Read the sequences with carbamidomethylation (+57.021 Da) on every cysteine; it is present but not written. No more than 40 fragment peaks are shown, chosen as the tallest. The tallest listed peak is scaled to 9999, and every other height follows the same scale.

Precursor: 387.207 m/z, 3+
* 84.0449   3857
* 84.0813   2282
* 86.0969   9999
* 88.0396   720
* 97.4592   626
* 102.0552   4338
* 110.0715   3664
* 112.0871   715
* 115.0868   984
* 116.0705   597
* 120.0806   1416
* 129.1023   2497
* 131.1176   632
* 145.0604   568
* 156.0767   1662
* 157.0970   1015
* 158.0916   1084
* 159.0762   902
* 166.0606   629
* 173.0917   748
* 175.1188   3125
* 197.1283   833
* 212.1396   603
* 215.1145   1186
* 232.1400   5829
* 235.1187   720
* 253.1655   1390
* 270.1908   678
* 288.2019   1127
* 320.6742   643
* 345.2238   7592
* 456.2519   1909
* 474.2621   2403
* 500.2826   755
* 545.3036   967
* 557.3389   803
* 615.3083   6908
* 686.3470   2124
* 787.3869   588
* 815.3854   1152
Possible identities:
1) LRETDAELGR - 0.99
Mods: none
Elemental formula: C47H82N16O18
Monoisotopic mass: 1158.5993 Da
Intensity explained: 71%
Source protein: Vesicle transport through interaction with t-SNAREs homolog 1A (AAEL801145, A0A1S4G645)
Protein positions: 166-175
Organism: Aedes aegypti
Residues whose order the peaks leave open: L1-R2, E3-T4
Ion assignments:
* 84.0449   3857 <imm. E-H2O>
* 84.0813   2282 <none>
* 86.0969   9999 <imm. L/I>
* 88.0396   720 <imm. D>
* 97.4592   626 <none>
* 102.0552   4338 <imm. E>
* 110.0715   3664 <none>
* 112.0871   715 <imm. R-NH3>
* 115.0868   984 <none>
* 116.0705   597 <none>
* 120.0806   1416 <none>
* 129.1023   2497 <none>
* 131.1176   632 <none>
* 145.0604   568 <none>
* 156.0767   1662 <none>
* 157.0970   1015 <none>
* 158.0916   1084 <y1-NH3>
* 159.0762   902 <none>
* 166.0606   629 <none>
* 173.0917   748 <none>
* 175.1188   3125 <y1>
* 197.1283   833 <none>
* 212.1396   603 <none>
* 215.1145   1186 <y2-NH3>
* 232.1400   5829 <y2>
* 235.1187   720 <none>
* 253.1655   1390 <b2-NH3>
* 270.1908   678 <b2>
* 288.2019   1127 <none>
* 320.6742   643 <none>
* 345.2238   7592 <y3>
* 456.2519   1909 <y4-H2O>
* 474.2621   2403 <y4>
* 500.2826   755 <b4>
* 545.3036   967 <y5>
* 557.3389   803 <none>
* 615.3083   6908 <b5>
* 686.3470   2124 <b6>
* 787.3869   588 <none>
* 815.3854   1152 <b7>

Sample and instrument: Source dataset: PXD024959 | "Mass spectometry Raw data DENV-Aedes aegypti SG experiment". The study covers Aedes aegypti and Dengue virus. Peptides were produced with trypsin as the protease.